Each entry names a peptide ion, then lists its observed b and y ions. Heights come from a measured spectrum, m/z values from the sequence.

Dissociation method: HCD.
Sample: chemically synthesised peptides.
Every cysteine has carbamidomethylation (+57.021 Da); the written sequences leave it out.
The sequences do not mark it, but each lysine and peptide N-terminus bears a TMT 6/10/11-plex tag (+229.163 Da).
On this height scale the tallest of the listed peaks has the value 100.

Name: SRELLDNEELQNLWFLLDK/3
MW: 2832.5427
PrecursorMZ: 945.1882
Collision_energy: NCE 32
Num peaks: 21
376.276 52 y(1)
472.274 31 b(6)^2
491.303 34 y(2)
593.817 6 b(8)^2
604.387 46 y(3)
658.338 25 b(9)^2
714.880 22 b(10)^2
717.471 50 y(4)
778.910 37 b(11)^2
835.931 100 b(12)^2
864.539 60 y(5)
892.473 69 b(13)^2
943.541 6 b(6)
985.513 20 b(14)^2
1050.619 37 y(6)
1059.047 14 b(15)^2
1060.067 5 y(15)^2
1115.589 9 b(16)^2
1163.703 9 y(7)
1277.745 6 y(8)
1428.753 5 b(10)

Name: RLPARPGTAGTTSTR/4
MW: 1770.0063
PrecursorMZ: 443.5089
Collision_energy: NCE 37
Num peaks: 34
175.119 71 y(1)
193.639 63 b(1)^2
232.627 7 y(4)^2
250.181 7 b(2)^2
275.187 7 b(5)^3
276.167 22 y(2)
283.151 3 y(5)^2
298.708 2 b(3)^2
326.545 4 b(7)^3
334.226 5 b(4)^2
360.228 10 b(8)^3
363.199 92 y(3)
383.907 6 b(9)^3
386.271 13 b(1)
402.914 23 b(10)^3
412.277 8 b(5)^2
436.596 23 b(11)^3
464.246 100 y(4)
470.279 8 b(12)^3
499.290 4 b(13)^3
539.838 8 b(8)^2
565.294 28 y(5)
575.356 7 b(9)^2
588.310 6 y(12)^2
603.867 32 b(10)^2
622.315 56 y(6)
636.836 47 y(13)^2
654.391 14 b(11)^2
693.353 30 y(7)
704.915 6 b(12)^2
748.431 3 b(13)^2
794.400 5 y(8)
851.422 3 y(9)
948.474 14 y(10)

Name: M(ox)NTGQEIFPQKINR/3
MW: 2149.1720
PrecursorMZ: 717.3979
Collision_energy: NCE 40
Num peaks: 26
175.119 36 y(1)
289.162 10 y(2)
377.206 6 b(1)
380.256 4 y(4)^2
402.246 6 y(3)
491.249 5 b(2)
492.811 41 y(6)^2
566.345 28 y(7)^2
592.296 8 b(3)
622.887 15 y(8)^2
649.318 10 b(4)
687.409 5 y(9)^2
751.438 3 y(10)^2
759.504 9 y(4)
777.376 14 b(5)
779.949 16 y(11)^2
830.473 10 y(12)^2
906.419 22 b(6)
931.516 4 b(12)^2
984.615 100 y(6)
1019.503 3 b(7)
1131.684 42 y(7)
1244.768 11 y(8)
1373.810 11 y(9)
1501.869 4 y(10)
1558.890 5 y(11)

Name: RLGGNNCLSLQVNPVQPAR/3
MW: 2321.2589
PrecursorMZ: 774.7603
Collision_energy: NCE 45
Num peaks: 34
172.108 2 y(3)^2
175.119 86 y(1)
193.639 5 b(1)^2
246.156 5 y(2)
278.692 1 b(3)^2
343.209 69 y(3)
364.224 13 b(5)^2
386.271 19 b(1)
421.246 34 b(6)^2
471.267 27 y(4)
499.355 2 b(2)
501.261 92 b(7)^2
557.803 39 b(8)^2
570.336 19 y(5)
601.319 57 b(9)^2
613.398 9 b(4)
657.861 12 b(10)^2
667.389 100 y(6)
721.890 20 b(11)^2
727.441 26 b(5)
771.425 2 b(12)^2
781.432 59 y(7)
828.446 3 b(13)^2
841.484 35 b(6)
880.500 42 y(8)
990.536 5 b(16)^2
1001.515 16 b(7)
1008.559 27 y(9)
1114.599 7 b(8)
1121.643 15 y(10)
1201.631 16 b(9)
1208.675 20 y(11)
1314.715 6 b(10)
1442.774 4 b(11)

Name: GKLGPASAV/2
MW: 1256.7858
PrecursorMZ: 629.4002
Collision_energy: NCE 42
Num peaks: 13
118.086 8 y(1)
189.123 11 y(2)
287.192 7 b(1)
407.781 93 b(4)^2
444.245 7 y(5)
456.308 22 b(5)^2
491.826 97 b(6)^2
535.342 100 b(7)^2
570.861 20 b(8)^2
644.450 22 b(2)
757.534 8 b(3)
814.555 13 b(4)
982.645 5 b(6)